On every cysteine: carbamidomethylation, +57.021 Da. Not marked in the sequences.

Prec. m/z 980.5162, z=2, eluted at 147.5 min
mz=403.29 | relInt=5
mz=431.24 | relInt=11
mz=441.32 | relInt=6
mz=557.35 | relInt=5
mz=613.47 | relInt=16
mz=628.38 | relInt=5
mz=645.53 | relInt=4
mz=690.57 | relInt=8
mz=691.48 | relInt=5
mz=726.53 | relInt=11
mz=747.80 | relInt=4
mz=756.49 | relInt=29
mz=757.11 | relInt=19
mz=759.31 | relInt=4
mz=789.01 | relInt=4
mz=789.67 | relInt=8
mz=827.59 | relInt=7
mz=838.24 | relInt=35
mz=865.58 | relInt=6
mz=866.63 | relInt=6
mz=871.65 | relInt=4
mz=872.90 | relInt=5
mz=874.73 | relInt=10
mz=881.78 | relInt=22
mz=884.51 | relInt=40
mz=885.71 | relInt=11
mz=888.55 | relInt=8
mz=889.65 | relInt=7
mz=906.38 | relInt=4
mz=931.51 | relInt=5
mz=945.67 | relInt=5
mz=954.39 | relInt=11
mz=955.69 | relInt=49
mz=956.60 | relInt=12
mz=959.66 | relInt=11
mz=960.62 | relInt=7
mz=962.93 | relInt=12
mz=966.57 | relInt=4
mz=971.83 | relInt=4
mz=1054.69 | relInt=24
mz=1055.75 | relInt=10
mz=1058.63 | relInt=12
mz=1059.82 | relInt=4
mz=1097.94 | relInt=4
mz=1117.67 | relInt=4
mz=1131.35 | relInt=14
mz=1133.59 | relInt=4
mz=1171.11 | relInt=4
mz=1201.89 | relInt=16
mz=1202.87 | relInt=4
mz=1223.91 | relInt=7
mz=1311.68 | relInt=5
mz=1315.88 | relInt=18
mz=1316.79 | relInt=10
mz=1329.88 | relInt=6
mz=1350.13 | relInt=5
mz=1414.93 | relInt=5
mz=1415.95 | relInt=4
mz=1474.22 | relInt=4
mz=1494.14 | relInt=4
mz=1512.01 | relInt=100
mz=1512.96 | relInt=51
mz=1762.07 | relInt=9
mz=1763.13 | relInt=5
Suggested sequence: VVSYPVNFVAGTIGDFFK - 99%
Formula: C95H138N20O25 | Mass error: +1.9 ppm | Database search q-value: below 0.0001 | Species: Staphylococcus aureus
Peak labels: 431.24 -> b4-H2O; 441.32 -> y3; 613.47 -> y5; 645.53 -> b6; 726.53 -> y6; 756.49 -> y14^2+; 827.59 -> y7; 838.24 -> y15^2+; 881.78 -> y16^2+; 884.51 -> y8; 888.55 -> b8-H2O; 955.69 -> y9; 956.60 -> y9 M+1; 971.83 -> p-H2O^2+; 1054.69 -> y10; 1055.75 -> y10 M+1; 1058.63 -> b10-H2O; 1201.89 -> y11; 1202.87 -> y11 M+1; 1315.88 -> y12; 1316.79 -> y12 M+1; 1329.88 -> b13-H2O; 1414.93 -> y13; 1415.95 -> y13 M+1; 1512.01 -> y14; 1512.96 -> y14 M+1; 1762.07 -> y16; 1763.13 -> y16 M+1

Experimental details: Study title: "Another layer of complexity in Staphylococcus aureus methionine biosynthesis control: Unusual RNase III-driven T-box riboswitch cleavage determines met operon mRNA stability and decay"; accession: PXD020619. The material is from Staphylococcus aureus subsp. aureus str. Newman. Sample conditions: strain: Newman; material: cells; medium: chemically defined medium without methionine; treatment: methionine addition after methionine deprivation; dose: 10 mM methionine; time: 60 min after methionine addition; method: Orbitrap Elite, label-free. The protease used was trypsin. Fragmentation by CID. The fragment scans are low resolution (about ±0.5 m/z).